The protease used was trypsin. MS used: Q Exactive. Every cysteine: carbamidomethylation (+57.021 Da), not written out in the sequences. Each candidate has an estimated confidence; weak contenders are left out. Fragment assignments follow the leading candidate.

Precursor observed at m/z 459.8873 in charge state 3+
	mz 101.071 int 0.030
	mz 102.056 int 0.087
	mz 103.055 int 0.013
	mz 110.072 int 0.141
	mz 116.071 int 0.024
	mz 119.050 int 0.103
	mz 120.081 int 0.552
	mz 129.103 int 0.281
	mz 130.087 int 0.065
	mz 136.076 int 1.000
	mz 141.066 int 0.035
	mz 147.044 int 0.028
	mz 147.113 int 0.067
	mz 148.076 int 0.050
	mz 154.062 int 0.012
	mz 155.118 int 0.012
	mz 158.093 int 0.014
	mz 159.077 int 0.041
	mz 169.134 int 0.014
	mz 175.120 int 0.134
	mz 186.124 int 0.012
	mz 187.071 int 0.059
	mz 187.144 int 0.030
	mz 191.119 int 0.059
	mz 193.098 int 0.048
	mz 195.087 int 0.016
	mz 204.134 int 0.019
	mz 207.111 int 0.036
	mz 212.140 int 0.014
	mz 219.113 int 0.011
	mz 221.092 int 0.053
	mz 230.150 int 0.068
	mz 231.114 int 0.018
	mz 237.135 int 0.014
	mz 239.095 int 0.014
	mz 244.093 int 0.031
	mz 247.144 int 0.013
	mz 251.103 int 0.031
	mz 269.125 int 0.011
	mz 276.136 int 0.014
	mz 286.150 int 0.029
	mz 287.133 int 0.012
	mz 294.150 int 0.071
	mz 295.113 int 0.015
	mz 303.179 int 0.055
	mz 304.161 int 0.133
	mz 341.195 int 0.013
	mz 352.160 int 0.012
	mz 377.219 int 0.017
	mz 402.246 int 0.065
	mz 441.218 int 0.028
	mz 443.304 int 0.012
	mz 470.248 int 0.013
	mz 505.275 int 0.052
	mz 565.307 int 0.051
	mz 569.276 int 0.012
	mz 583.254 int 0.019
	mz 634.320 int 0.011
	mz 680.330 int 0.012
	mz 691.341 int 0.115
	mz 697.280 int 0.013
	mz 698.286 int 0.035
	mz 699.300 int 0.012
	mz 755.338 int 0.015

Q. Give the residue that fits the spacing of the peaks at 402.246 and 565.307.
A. For a gap of 163.061, the match is tyrosine (Y), with residue mass 163.063.

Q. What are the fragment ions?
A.
175.120	y1
303.179	y2
402.246	y3
565.307	y4
680.330	y5
569.276	b4
158.093	y1-NH3
286.150	y2-NH3
219.113	b3-H2O 2+
276.136	b4-H2O 2+
101.071	imm Q
102.056	imm E
136.076	imm Y

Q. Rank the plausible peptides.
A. {"KYYNEDYVQR": "99%"}

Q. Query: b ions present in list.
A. b4.

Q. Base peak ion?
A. m/z: 136.076 | Ion: imm Y | Description: the immonium ion of tyrosine